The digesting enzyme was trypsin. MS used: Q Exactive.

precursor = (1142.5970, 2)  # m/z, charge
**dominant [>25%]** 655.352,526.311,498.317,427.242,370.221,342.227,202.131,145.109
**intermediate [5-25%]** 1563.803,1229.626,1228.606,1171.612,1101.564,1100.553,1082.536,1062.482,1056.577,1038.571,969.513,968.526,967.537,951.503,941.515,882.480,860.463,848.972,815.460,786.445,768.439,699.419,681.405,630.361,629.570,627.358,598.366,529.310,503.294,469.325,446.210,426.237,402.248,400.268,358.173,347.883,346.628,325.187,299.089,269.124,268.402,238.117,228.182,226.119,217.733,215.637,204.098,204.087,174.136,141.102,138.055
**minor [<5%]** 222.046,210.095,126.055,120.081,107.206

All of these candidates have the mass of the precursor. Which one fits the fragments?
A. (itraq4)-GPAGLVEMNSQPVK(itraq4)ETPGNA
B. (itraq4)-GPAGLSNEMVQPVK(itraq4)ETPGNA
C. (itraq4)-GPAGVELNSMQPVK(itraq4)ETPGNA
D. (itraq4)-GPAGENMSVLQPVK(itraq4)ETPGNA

Answer: C

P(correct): 0.99
Marked peaks: 145.109 intact tag | 174.136 a1+ | 202.131 b1+ | 204.098 y2+ | 226.119 int. QP | 269.124 int. PGN | 325.187 int. QPV | 342.227 a3+ | 358.173 y4+ | 370.221 b3+ | 402.248 int. K(itraq4)E | 427.242 b4+ | 446.210 int. LNSM | 469.325 int. PVK(itraq4) | 498.317 a5+ | 503.294 int. K(itraq4)ET | 526.311 b5+ | 598.366 int. PVK(itraq4)E | 627.358 a6+ | 655.352 b6+ | 699.419 int. PVK(itraq4)ET | 768.439 b7+ | 848.972 b14++ | 860.463 y7+ | 882.480 b8+ | 941.515 y8-H2O+ | 951.503 b9-H2O+ | 969.513 b9+ | 1038.571 y9-H2O+ | 1056.577 y9+ | 1082.536 b10-H2O+ | 1100.553 b10+ | 1228.606 b11+